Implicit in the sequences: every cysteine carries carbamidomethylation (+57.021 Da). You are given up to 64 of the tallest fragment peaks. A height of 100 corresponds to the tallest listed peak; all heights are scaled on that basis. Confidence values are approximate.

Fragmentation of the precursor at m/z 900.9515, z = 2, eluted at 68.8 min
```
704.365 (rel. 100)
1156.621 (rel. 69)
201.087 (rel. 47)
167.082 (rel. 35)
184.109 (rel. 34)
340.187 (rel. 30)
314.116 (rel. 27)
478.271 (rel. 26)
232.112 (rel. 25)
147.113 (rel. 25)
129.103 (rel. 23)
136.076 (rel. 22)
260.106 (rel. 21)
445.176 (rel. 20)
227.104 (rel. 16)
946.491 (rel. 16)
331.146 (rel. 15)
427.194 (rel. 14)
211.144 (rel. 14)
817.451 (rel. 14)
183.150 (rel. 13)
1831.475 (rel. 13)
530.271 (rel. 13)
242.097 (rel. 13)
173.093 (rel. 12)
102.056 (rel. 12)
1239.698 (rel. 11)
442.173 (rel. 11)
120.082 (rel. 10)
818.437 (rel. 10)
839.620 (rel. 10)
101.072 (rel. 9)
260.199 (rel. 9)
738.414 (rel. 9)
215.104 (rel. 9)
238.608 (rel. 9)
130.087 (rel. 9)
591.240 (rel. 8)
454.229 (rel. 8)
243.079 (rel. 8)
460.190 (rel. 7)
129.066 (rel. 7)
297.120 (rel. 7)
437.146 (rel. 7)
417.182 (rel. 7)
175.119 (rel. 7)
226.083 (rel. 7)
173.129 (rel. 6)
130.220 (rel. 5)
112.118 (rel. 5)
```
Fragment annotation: 147.113 [y1 +K] | 260.199 [y2 +I] | 478.271 [y4 +SM] | 704.365 [y6 +PE] | 817.451 [y7 +L] | 946.491 [y8 +E] | 1156.621 [y10 +PI] | 260.106 [b2 +QM] | 331.146 [b3 +A] | 460.190 [b4 +E] | 129.103 [y1-18] | 130.087 [y1-17] | 242.097 [b2-18] | 243.079 [b2-17] | 314.116 [b3-17] | 442.173 [b4-18] | 101.072 [a1] | 232.112 [a2] | 173.093 [int. AE-28] | 183.150 [int. PI-28] | 201.087 [int. AE] | 211.144 [int. PI] | 227.104 [int. PE] | 340.187 [int. PIE] | 445.176 [int. PESM] | 454.229 [int. NPIE] | 102.056 [imm. E]
Candidate: QMAEANPIELPESMIK, probability 0.99
PTMs: none
Calculated monoisotopic mass: 1799.8798 Da
Matched intensity: 69%
Backbone bonds with an ion: 10 of 15
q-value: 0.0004
Protein: Trigger factor (tig, A0AA87TGH7)
Residues whose order the peaks leave open: Q1-M2, A5-N6, P7-I8, P11-E12, S13-M14

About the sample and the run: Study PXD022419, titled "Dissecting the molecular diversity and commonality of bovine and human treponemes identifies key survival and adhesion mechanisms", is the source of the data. Recorded for this sample: organism: Treponema sp. T19; material: cell pellet. The digesting enzyme was trypsin. The instrument used was Q Exactive.